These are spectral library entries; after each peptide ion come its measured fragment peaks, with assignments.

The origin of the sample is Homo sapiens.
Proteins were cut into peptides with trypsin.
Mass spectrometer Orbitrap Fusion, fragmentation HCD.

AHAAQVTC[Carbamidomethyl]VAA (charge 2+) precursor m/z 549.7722
120.080 270
129.102 566
133.043 234 C(cam) immonium
147.114 342
161.092 358 y2
173.129 368
173.429 582
173.773 225
187.144 837
270.505 266
281.058 312
298.083 507
331.174 745 b7-H2O²⁺
334.649 283
352.197 531
365.686 809
392.233 319
479.239 739 b5
499.316 309
520.232 297
554.339 409
569.322 643
578.304 993 b6
661.350 639 b7-H2O
679.351 513 b7
730.368 432 y7-H2O
748.375 526 y7
783.449 930
839.385 999 b8
1013.673 332
Reliability: 99%

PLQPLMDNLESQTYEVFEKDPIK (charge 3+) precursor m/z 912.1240
120.081 366 F immonium
129.102 415 y1-H2O
130.086 110 y1-NH3
136.075 330 Y immonium
147.112 239 y1
159.091 234
163.111 247
169.097 169
173.128 222
183.149 821 a2
201.123 173
211.144 713 b2
217.081 114 int(ES)
221.129 697
228.170 117
231.097 155
249.123 213
255.146 132
268.165 113
270.110 107
270.145 120
272.172 157
326.172 209 int(DPI)
332.162 147
339.202 999 b3
357.250 871 y3
371.242 150
431.226 107
457.210 212 int(PLMD)
472.280 109 y4
500.283 197
600.369 204 y5
601.332 723
680.367 146 b6
684.349 159
700.402 315
729.406 188 y6
792.402 113 y13²⁺
795.391 141 b7
799.387 179
813.395 245
831.441 121
857.424 128
876.480 495 y7
909.461 160 b8
910.442 148
970.992 190
975.555 306 y8
1022.540 135 b9
1028.495 214
1093.536 156 y18²⁺
1104.587 286 y9
1129.555 117
1151.564 166 b10
1190.082 181 y20-NH3²⁺
1198.599 571 y20²⁺
1199.572 395
1254.112 259 y21-NH3²⁺
1267.650 233 y10
1348.760 128
1361.703 118
1362.691 118
1368.705 211 y11
1583.791 197 y13
Reliability: 99%

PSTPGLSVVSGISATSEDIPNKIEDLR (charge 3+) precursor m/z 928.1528
120.080 68
129.102 91
136.075 88
139.087 72
143.118 64
167.081 190 b2-H2O
185.091 76 b2
211.144 60 int(IP)
215.139 69
224.103 70
226.120 64
268.129 330 b3-H2O
268.164 90 int(PGL)
286.140 76 b3
288.203 657 y2
323.171 74
337.187 62
340.198 78 int(PNK)
355.201 91
403.232 100 y3
415.232 76
426.270 71
454.266 143 int(PGLSV)
488.638 62
492.778 87 y8²⁺
493.282 94 y8²⁺ iso1
517.272 99
532.268 94 y4
541.292 64
553.313 66
640.345 71
645.362 110 y5
657.317 79
697.362 130
698.357 74
773.446 95 y6
801.401 84
833.122 89
833.443 123
844.418 120 y15²⁺
867.455 107
964.514 93 b11-H2O
973.005 163 y18²⁺
973.489 176
984.549 999 y8
1022.516 85 y19²⁺
1023.022 265
1023.541 135
1049.488 80
1073.042 101
1097.640 79 y9
1115.570 146 y21²⁺
1116.091 195
1173.603 127
1200.590 81
1201.148 100
1212.666 95 y10
1214.649 74
1249.152 156 y24²⁺
1249.657 395 y24²⁺ iso1
1428.733 121 y12
1529.776 127 y13
1687.856 75 y15
1999.104 90
Reliability: 99%

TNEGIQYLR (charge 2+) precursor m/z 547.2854
120.081 112
129.066 114
129.101 70
136.075 60 Y immonium
147.112 62
158.092 46 y1-NH3
171.076 79
172.071 39
173.091 39
175.119 205 y1
181.060 63
188.102 71 a2
198.087 44 b2-H2O
199.071 103 b2-NH3
201.123 44
203.085 41
210.025 29
215.139 54
216.098 414 b2
217.133 52
226.080 37 int(NE-H2O)
244.092 58 int(NE)
245.127 34
271.177 47 y2-NH3
272.160 32
282.116 44
288.203 103 y2
299.170 37 int(GIQ)
301.115 28 int(NEG)
302.154 47
328.112 79 b3-NH3
339.129 92
345.141 55 b3
357.139 46
359.174 55
367.123 41
385.135 210 b4-NH3
402.161 48 b4
428.210 30
430.210 49
434.237 63 y3-NH3
451.267 308 y3
452.212 58
470.224 30
544.287 29
545.269 35
561.311 68 y4-H2O
562.299 179 y4-NH3
579.325 845 y4
603.290 31
677.835 60
691.343 67
692.409 242 y5
696.416 40
732.402 33 y6-NH3
749.430 999 y6
812.421 30
860.460 147 y7-H2O
878.473 878 y7
888.458 71
975.492 71 y8-NH3
984.475 42
992.517 104 y8
1003.479 98
Reliability: 99%

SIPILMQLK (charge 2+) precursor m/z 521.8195
120.080 150
129.102 108 y1-H2O
133.086 49
135.081 40
136.075 162
147.112 112 y1
149.045 67
158.321 43
163.111 117
166.086 53
167.056 50
171.809 38
173.128 705 a2
173.429 181
183.149 619 int(IP-CO)
199.180 282 int(IL-CO)
201.122 92 b2
211.144 205 int(IP)
215.139 58
227.175 181 int(IL)
237.124 74
243.134 70
249.160 65
260.197 68 y2
261.530 42
277.118 304
278.118 60
281.050 56
283.049 77
295.164 50
299.062 123
300.062 108
300.938 43
301.060 107
324.226 121 int(IPI)
370.240 70
373.191 150 int(LMQ)
388.256 97 y3
417.038 60
421.760 373 y7²⁺
462.516 48
486.276 93 int(ILMQ)
519.297 227 y4
532.111 57
536.267 52
545.258 63
564.334 57
583.322 82
632.381 999 y5
745.463 420 y6
764.439 71
765.450 96
842.518 428 y7
Reliability: 99%